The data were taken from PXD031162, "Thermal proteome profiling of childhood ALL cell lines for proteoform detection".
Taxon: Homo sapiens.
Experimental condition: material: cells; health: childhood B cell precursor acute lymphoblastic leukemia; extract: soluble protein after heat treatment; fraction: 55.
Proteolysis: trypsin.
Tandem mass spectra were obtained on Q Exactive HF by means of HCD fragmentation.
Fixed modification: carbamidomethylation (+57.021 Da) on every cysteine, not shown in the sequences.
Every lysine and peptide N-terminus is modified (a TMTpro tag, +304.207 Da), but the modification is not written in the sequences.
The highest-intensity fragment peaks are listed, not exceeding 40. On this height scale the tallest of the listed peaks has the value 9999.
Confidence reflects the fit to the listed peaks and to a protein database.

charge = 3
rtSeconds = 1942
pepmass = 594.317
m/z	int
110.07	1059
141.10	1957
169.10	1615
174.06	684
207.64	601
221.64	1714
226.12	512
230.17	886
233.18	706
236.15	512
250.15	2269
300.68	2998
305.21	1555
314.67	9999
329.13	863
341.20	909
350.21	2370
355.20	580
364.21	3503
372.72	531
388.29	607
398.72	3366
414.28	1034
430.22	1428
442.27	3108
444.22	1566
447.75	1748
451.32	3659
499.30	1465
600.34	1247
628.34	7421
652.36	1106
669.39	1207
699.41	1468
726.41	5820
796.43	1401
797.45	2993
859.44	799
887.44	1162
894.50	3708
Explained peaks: none
Putative peptide: not identified
Neutral mass: 1779.929 Da